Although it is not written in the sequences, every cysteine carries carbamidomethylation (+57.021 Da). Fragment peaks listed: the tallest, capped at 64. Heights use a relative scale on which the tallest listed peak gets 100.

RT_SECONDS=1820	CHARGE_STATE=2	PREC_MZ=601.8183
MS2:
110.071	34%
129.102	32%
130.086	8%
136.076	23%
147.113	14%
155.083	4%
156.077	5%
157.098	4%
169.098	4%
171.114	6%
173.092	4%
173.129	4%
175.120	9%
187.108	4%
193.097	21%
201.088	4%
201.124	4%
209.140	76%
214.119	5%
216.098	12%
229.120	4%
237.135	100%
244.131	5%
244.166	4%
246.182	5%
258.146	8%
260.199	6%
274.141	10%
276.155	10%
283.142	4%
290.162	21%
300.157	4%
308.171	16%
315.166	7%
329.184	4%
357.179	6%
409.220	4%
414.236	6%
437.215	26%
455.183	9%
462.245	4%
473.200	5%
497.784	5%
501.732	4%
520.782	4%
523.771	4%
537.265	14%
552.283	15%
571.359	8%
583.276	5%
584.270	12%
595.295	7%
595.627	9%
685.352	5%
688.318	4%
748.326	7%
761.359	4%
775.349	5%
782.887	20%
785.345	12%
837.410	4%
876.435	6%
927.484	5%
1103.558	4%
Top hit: VGGLKDDIEEK (0.99)
PTMs: none
Theoretical neutral mass: 1201.6190 Da
Error: +2.5 ppm
Matched intensity: 17%
Backbone bonds with an ion: 7 of 10
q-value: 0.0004
From protein: Heterogeneous nuclear ribonucleoprotein A0b isoform X1 (hnrnpa0b, A0AC58H5Q9)
Location: 103-113
Taxon: Danio rerio
Cleavage: one end was not made by the enzyme
Fragment matches: a2 at 129.10, y1-NH3 at 130.09, y1 at 147.11, b2 at 157.10, b3 at 214.12, y2-H2O at 258.15, y2 at 276.16, y9^2 at 523.77, y10^2 at 552.28, b7 at 685.35, y7 at 876.44, b9 at 927.48, y10 at 1103.56

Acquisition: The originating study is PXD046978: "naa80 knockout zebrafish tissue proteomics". Derived from Danio rerio. Zebrafish carrying CRISPR knockout alleles of naa80, the actin N-terminal acetyltransferase, were used to test whether Naa80 acetylates actins in vivo. Skeletal muscle, heart and gut from wild-type, heterozygous and homozygous (two allele) adult fish were analysed by shotgun proteomics to read actin N-terminal acetylation status. The sample: material: gut; genotype: wild type. The proteins had been digested by trypsin. Measured on Orbitrap Exploris 480 (HCD).